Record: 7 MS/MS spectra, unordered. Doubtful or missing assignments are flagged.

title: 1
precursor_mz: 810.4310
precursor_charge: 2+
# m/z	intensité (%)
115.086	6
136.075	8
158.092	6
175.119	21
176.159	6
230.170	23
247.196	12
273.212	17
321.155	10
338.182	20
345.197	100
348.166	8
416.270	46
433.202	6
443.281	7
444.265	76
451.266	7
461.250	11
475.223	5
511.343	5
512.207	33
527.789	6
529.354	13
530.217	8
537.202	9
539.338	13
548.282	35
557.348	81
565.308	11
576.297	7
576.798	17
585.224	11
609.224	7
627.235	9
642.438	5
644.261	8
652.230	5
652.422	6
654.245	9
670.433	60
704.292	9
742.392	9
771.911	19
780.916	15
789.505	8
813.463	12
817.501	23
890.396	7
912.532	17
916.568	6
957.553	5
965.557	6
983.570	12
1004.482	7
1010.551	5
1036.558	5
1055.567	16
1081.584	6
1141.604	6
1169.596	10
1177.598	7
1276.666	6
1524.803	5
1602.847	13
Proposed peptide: [+229.1629]-DVLLFVDNIYR and an aluminium ion in place of three protons (+23.958 Da), position not fixed by the fragments
Reliability: probable, 90%
Interpreted peaks:
175.119  y_1
338.182  y_2
451.266  y_3
565.308  y_4
704.292  y_5
345.197  b_1
444.265  b_2
557.348  b_3
670.433  b_4
817.501  b_5
916.568  b_6
1169.596  b_8
158.092  y_1-NH3
321.155  y_2-NH3
548.282  y_4-NH3
539.338  b_3-H2O
652.422  b_4-H2O
416.270  a_2
529.354  a_3
642.438  a_4
789.505  a_5
1141.604  a_8
136.075  Y immonium
230.170  tag ion

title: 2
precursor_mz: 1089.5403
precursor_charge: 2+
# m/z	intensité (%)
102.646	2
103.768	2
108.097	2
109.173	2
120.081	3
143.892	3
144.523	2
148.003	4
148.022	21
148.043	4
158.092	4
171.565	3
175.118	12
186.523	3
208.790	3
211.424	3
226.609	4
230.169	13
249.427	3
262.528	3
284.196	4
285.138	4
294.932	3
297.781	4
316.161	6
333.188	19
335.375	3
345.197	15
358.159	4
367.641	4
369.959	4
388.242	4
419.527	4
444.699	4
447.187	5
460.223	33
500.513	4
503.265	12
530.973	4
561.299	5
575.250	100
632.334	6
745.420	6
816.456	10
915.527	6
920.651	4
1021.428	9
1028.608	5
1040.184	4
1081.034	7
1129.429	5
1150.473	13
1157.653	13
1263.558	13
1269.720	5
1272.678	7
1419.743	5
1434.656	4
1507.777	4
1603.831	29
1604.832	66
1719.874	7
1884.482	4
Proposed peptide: [+229.1629]-DDN[+0.9840]PSFDELVALAVETGR
Reliability: confident, 99%
Molecular formula: C91[13C]4H149N22[15N]O35; Residues the ladder does not order: P4-S5, V14-E15, T16-G17
Interpreted peaks:
175.118  y_1
333.188  y_3
561.299  y_5
632.334  y_6
745.420  y_7
816.456  y_8
915.527  y_9
1028.608  y_10
1157.653  y_11
1272.678  y_12
1419.743  y_13
1603.831  y_15
345.197  b_1
460.223  b_2
575.250  b_3
1021.428  b_7
1150.473  b_8
1263.558  b_9
158.092  y_1-NH3
316.161  y_3-NH3
1081.034  p-NH3++
284.196  LVA internal
358.159  DEL internal
447.187  N[+0.9840]PSF internal
120.081  F immonium
230.169  tag ion

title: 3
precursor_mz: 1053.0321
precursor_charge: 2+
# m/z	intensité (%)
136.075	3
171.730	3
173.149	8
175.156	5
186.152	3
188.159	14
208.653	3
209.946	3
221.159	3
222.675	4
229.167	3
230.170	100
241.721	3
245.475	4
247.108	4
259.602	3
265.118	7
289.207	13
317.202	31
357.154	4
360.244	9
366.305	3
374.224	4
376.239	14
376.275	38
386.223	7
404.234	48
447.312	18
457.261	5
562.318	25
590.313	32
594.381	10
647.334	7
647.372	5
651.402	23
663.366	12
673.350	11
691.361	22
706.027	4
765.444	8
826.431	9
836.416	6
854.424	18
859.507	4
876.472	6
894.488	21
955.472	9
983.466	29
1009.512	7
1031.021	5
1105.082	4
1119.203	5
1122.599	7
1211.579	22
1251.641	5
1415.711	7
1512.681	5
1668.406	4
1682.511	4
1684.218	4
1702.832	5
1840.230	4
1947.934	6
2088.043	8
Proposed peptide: [+229.1629]-TSW[+15.9949]AYELDENGFAK[+229.1629]
Reliability: likely, 70%
Interpreted peaks:
376.275  y_1
447.312  y_2
594.381  y_3
651.402  y_4
765.444  y_5
894.488  y_6
1009.512  y_7
1122.599  y_8
1251.641  y_9
691.361  b_4
854.424  b_5
983.466  b_6
1211.579  b_8
876.472  y_6-H2O
673.350  b_4-H2O
836.416  b_5-H2O
663.366  a_4
826.431  a_5
955.472  a_6
136.075  Y immonium
230.170  tag ion

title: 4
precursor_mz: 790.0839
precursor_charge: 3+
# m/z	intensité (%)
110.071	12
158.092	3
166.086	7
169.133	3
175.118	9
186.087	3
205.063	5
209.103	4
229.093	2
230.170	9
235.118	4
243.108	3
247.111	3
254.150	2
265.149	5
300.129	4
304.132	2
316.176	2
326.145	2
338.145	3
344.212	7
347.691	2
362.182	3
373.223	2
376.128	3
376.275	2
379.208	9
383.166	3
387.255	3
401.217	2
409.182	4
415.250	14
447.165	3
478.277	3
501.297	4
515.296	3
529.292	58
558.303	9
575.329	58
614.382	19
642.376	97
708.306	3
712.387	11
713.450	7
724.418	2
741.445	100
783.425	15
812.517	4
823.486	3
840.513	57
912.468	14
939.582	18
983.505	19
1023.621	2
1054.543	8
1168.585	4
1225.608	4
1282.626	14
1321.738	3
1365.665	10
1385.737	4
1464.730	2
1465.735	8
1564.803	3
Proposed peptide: [+229.1629]-NANLVIVMGGNAAEAHPVGFR with an M+2 precursor
Reliability: unlikely, 35%
Competing matches: [+229.1629]-NANLIVVMGGNAAEAHPVGFR with an M+2 precursor, unlikely, 35%
The peaks leave doubt about the order of one residue pair.
Interpreted peaks for the leading candidate:
175.118  y_1
379.208  y_3
478.277  y_4
575.329  y_5
712.387  y_6
783.425  y_7
912.468  y_8
983.505  y_9
1054.543  y_10
1168.585  y_11
1225.608  y_12
1282.626  y_13
344.212  b_1
415.250  b_2
529.292  b_3
642.376  b_4
741.445  b_5
158.092  y_1-NH3
362.182  y_3-NH3
558.303  y_5-NH3
724.418  b_5-NH3
387.255  a_2
501.297  a_3
614.382  a_4
713.450  a_5
186.087  AN internal
209.103  AH internal
229.093  GGN internal
235.118  HP internal
243.108  GNA internal
254.150  PVG internal
300.129  GGNA internal
338.145  EAH internal
401.217  PVGF internal
409.182  AEAH internal
110.071  H immonium
230.170  tag ion

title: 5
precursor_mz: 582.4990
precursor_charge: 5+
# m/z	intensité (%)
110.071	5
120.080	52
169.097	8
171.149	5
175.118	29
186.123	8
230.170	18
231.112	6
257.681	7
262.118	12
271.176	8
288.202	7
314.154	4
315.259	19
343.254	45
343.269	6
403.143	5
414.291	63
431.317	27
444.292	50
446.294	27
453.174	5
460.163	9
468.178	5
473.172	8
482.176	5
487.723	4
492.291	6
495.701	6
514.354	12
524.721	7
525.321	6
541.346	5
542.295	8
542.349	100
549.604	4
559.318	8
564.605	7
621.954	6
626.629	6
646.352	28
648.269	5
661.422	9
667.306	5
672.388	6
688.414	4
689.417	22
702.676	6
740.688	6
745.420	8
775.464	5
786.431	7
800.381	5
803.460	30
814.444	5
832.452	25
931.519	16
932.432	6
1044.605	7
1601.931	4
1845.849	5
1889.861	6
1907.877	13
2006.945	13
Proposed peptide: [+229.1629]-IAQFNVVSEAHNEGTIVSVSDGVIR with a calcium ion in place of two protons (+37.947 Da); the site is not settled
Reliability: probable, 90%
Interpreted peaks:
175.118  y_1
288.202  y_2
444.292  y_4
559.318  y_5
646.352  y_6
745.420  y_7
832.452  y_8
931.519  y_9
1044.605  y_10
1907.877  y_18
2006.945  y_19
702.676  y_20+++
740.688  y_21+++
343.254  b_1
414.291  b_2
542.349  b_3
689.417  b_4
803.460  b_5
271.176  y_2-NH3
542.295  y_5-NH3
814.444  y_8-H2O
1889.861  y_18-H2O
525.321  b_3-NH3
672.388  b_4-NH3
786.431  b_5-NH3
315.259  a_1
514.354  a_3
661.422  a_4
775.464  a_5
262.118  FN internal
110.071  H immonium
120.080  F immonium
230.170  tag ion

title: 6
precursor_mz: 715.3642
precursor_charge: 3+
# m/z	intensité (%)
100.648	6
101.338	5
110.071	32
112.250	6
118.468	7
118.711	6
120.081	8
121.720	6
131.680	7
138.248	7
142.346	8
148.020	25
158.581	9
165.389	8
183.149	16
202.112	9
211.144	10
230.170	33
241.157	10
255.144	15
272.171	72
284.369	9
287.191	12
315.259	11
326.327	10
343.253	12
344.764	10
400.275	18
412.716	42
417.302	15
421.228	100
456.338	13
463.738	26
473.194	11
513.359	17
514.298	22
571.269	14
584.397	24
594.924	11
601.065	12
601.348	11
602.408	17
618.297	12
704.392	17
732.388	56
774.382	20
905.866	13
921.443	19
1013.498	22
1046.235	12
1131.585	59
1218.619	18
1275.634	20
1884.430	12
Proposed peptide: [+229.1629]-GIW[+31.9898]NHGSPLFMEIEPR
Reliability: probable, 90%
Molecular formula: C94[13C]4H147N24[15N]O27S; Residues the ladder does not order: W3-N4, P8-L9, M11-E12, I13-E14, P15-R16
Interpreted peaks:
272.171  y_2
514.298  y_4
774.382  y_6
921.443  y_7
1131.585  y_9
1218.619  y_10
1275.634  y_11
287.191  b_1
400.275  b_2
732.388  b_4
463.738  b_6++
1013.498  b_7
255.144  y_2-NH3
704.392  a_4
183.149  PL-CO internal
211.144  PL internal
618.297  PLFME internal
110.071  H immonium
120.081  F immonium
230.170  tag ion

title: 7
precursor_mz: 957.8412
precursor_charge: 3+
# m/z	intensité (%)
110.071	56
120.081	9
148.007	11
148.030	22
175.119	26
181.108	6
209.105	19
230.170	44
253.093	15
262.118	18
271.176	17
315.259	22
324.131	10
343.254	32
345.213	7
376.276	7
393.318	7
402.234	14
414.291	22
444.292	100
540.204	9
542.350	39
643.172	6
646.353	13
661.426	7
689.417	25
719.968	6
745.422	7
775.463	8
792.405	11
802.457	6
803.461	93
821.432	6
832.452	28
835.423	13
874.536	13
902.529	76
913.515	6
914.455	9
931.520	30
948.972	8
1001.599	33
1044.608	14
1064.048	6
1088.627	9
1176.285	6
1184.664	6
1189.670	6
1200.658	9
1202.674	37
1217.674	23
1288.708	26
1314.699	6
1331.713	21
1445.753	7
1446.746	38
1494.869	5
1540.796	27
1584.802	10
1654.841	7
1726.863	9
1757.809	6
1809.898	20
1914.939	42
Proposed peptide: [+229.1629]-IAQFNVVSEAHN[+0.9840]EGTIVSVSDGVIR
Reliability: confident, 98%
Molecular formula: C122[13C]4H204N33[15N]O42; Residues the ladder does not order: S20-D21, G22-I24
Interpreted peaks:
175.119  y_1
444.292  y_4
646.353  y_6
745.422  y_7
832.452  y_8
931.520  y_9
1044.608  y_10
1202.674  y_12
1331.713  y_13
1446.746  y_14
792.405  y_15++
1654.841  y_16
343.254  b_1
414.291  b_2
542.350  b_3
689.417  b_4
803.461  b_5
902.529  b_6
1001.599  b_7
1088.627  b_8
1217.674  b_9
1288.708  b_10
1540.796  b_12
835.423  b_13++
1726.863  b_14
914.455  b_15++
1064.048  b_18++
271.176  y_2-NH3
913.515  y_9-H2O
1184.664  y_12-H2O
1314.699  y_13-NH3
1809.898  b_15-H2O
315.259  a_1
661.426  a_4
775.463  a_5
874.536  a_6
1189.670  a_9
181.108  AH-CO internal
209.105  AH internal
253.093  HN[+0.9840] internal
262.118  FN internal
324.131  AHN[+0.9840] internal
110.071  H immonium
120.081  F immonium
230.170  tag ion

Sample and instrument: Proteins were subjected to digestion with trypsin. Acquired on Orbitrap Fusion Lumos.